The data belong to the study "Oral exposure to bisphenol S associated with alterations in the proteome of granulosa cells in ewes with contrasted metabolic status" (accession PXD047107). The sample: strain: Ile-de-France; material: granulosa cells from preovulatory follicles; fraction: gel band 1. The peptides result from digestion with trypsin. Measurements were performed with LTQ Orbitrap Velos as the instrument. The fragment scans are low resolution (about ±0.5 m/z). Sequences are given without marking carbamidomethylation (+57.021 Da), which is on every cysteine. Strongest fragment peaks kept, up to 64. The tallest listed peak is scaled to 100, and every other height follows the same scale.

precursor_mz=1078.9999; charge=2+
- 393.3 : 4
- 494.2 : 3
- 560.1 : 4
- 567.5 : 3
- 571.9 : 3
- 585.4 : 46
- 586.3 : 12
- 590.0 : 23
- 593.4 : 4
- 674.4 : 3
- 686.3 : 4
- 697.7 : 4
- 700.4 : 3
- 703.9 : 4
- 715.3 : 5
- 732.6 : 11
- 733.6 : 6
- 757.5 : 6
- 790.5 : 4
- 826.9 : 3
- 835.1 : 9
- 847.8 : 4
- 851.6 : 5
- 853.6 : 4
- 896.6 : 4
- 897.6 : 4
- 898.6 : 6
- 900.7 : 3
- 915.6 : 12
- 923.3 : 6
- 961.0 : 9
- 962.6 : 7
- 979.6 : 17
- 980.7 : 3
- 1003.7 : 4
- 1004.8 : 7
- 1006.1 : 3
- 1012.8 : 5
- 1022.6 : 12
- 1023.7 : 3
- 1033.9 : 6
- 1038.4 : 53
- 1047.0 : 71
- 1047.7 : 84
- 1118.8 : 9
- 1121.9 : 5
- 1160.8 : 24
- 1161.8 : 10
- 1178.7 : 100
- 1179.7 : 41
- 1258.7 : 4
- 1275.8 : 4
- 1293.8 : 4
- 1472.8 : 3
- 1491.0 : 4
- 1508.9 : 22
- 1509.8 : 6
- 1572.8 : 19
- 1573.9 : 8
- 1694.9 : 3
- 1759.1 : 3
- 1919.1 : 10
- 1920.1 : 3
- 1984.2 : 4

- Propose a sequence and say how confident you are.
  1. M(+15.99)VLENFGGDGHARGDSVSHR [high, 99%]

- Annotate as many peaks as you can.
  - 1178.7: y11
- 585.4: y5
- 1179.7: y11 M+1
- 1160.8: y11-H2O
- 590.0: y11^2
- 1572.8: b15
- 979.6: b9
- 732.6: b6-H2O
- 1161.8: y11-H2O M+1
- 835.1: y16^2
- 1573.9: b15 M+1
- 962.6: b9-NH3
- 757.5: y7
- 1121.9: y10
- 790.5: b7-NH3
- 896.6: y8-NH3
- 1293.8: y12
- 1275.8: y12-H2O
- 700.4: y6
- 567.5: y5-H2O
- 980.7: b9 M+1
- 1759.1: b17

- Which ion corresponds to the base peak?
  mz=1178.7; ion=y11; description=the last 11 residues (GHARGDSVSHR), charge 1+

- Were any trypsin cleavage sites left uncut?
  After R13; 1 in total.